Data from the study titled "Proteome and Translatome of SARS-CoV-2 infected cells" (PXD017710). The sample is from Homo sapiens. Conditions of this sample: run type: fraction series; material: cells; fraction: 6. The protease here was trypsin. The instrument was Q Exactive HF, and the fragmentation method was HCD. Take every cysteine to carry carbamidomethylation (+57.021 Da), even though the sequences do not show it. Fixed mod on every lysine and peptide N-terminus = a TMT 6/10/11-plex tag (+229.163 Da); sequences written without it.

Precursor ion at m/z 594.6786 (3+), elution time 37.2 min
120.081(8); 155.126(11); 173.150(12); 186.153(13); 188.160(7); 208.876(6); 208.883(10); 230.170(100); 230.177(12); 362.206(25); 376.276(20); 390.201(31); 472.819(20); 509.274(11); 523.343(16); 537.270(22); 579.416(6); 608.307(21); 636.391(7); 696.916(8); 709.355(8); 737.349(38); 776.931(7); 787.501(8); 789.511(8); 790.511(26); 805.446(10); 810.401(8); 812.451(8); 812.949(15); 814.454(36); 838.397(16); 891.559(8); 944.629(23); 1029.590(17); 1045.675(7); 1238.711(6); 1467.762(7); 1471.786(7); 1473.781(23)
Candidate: CFAETPNKK - 99%
Mods: only the fixed ones
Monoisotopic mass: 1781.0114 Da
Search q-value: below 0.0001
Organism: Homo sapiens
Order not shown by the fragments: P6-K8
Assignments: 376.276 = y1, 944.629 = y4, 472.819 = y4++, 1045.675 = y5, 523.343 = y5++, 696.916 = y8++, 390.201 = b1, 537.270 = b2, 608.307 = b3, 737.349 = b4, 838.397 = b5, 362.206 = a1, 509.274 = a2, 709.355 = a4, 810.401 = a5, 120.081 = imm(F), 230.170 = whole tag